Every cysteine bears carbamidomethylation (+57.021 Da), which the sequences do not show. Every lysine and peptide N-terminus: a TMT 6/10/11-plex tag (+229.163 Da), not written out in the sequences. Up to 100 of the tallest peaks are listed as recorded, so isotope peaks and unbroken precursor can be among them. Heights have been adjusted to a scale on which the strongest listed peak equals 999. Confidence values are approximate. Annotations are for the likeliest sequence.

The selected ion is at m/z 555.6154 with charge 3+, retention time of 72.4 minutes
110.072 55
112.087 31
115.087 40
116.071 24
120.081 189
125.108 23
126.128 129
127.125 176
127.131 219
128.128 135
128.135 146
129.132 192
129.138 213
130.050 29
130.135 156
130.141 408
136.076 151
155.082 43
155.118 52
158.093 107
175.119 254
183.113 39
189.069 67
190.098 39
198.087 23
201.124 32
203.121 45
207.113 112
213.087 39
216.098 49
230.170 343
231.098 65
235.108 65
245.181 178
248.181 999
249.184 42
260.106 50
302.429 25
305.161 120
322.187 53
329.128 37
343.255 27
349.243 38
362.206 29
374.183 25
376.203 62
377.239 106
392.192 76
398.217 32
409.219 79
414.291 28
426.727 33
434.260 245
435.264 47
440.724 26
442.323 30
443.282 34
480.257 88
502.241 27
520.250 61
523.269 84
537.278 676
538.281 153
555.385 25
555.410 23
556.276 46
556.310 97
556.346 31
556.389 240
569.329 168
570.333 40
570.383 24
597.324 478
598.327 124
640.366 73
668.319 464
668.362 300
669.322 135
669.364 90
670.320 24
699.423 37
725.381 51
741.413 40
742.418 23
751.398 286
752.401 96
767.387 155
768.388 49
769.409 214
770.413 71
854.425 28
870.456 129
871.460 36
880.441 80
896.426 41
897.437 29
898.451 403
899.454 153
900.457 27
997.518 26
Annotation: [(175.119, "y1"), (322.187, "y2"), (409.219, "y3"), (480.257, "y4"), (537.278, "y5"), (668.319, "y6"), (767.387, "y7"), (896.426, "y8"), (377.239, "b1"), (434.260, "b2"), (597.324, "b3"), (668.362, "b4"), (769.409, "b5"), (898.451, "b6"), (997.518, "b7"), (158.093, "y1-NH3"), (305.161, "y2-NH3"), (392.192, "y3-NH3"), (520.250, "y5-NH3"), (751.398, "b5-H2O"), (880.441, "b6-H2O"), (349.243, "a1"), (569.329, "a3"), (640.366, "a4"), (741.413, "a5"), (870.456, "a6"), (189.069, "int. MG"), (198.087, "int. GAS-H2O"), (207.113, "int. YA-CO"), (213.087, "int. TE-H2O"), (216.098, "int. GAS"), (231.098, "int. TE"), (235.108, "int. YA"), (260.106, "int. MGA"), (112.087, "imm. R-NH3"), (120.081, "imm. F"), (136.076, "imm. Y"), (230.170, "cleaved tag"), (126.128, "reporter ion"), (127.125, "reporter ion"), (127.131, "reporter ion"), (128.128, "reporter ion"), (128.135, "reporter ion"), (129.132, "reporter ion"), (129.138, "reporter ion"), (130.135, "reporter ion"), (130.141, "reporter ion"), (435.264, "b2 M+1"), (538.281, "y5 M+1"), (570.333, "a3 M+1"), (598.327, "b3 M+1"), (669.322, "y6 M+1"), (669.364, "b4 M+1"), (670.320, "y6 M+2"), (742.418, "a5 M+1"), (752.401, "b5-H2O M+1"), (768.388, "y7 M+1"), (770.413, "b5 M+1"), (871.460, "a6 M+1"), (897.437, "y8 M+1"), (899.454, "b6 M+1"), (900.457, "b6 M+2")]
Ranking:
- FGYATEVMGASFR (confidence 0.99)
Mass error: +0.8 ppm
Explained intensity: 76%
Bonds covered: 12 of 12
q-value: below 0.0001
Measured neutral mass: 1663.824 Da
Stretches of unproven order: none

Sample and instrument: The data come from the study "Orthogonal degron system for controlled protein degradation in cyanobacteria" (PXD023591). The material is from Synechococcus elongatus PCC 7942 = FACHB-805. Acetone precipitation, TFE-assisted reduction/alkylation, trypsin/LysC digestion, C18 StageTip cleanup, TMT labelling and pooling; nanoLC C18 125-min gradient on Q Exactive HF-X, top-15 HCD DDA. Recorded for this sample: strain: PCC 7942; method: TMT labelling, nanoLC-MS/MS Q Exactive HF-X, HCD DDA; mixed conditions: uninduced, 2 h induced, 4 h induced degron system (3 replicates each). Cleavage enzyme: trypsin.